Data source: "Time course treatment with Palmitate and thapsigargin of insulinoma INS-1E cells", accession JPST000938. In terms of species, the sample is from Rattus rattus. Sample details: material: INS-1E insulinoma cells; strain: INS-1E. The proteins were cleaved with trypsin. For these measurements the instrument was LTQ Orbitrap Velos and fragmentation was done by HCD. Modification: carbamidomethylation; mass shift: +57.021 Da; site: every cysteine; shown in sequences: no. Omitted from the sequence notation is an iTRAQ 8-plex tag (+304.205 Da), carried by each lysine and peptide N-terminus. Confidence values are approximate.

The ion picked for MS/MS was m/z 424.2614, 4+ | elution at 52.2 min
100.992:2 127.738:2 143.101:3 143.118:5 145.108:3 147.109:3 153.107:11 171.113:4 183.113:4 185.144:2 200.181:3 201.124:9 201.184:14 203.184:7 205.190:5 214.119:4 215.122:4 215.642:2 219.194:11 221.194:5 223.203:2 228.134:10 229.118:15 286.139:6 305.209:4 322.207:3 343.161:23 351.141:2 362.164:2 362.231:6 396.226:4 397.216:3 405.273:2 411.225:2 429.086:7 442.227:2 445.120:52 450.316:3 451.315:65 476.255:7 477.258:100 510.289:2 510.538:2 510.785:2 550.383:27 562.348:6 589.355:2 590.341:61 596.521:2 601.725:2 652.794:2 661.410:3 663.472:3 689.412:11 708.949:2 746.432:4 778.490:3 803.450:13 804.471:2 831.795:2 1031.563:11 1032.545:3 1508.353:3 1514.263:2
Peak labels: 451.315: y1 +K | 550.383: y2 +V | 663.472: y3 +I | 778.490: y4 +D | 362.231: b1 +G | 477.258: b2 +D | 590.341: b3 +L | 689.412: b4 +V | 746.432: b5 +G | 803.450: b6 +G | 1031.563: b8 +LD | 562.348: a3 | 661.410: a4 | 143.118: internal GL-CO | 171.113: internal GL | 201.124: internal DL-CO | 214.119: internal VGG | 228.134: internal GGL | 229.118: internal DL | 286.139: internal GLD | 343.161: internal GGLD | 305.209: intact tag
Possible peptides:
* GDLVGGLDIVK - very strong, 99%
Chemical formula: C62[13C]14H132N18[15N]2O22
Calculated mass: 1693.0235 Da
Error: -4.2 ppm
Matched intensity: 66%
Bonds covered: 10 of 10
Protein match: Glutaredoxin-3 (Glrx3, Q9JLZ1)
Measured neutral mass: 1693.016 Da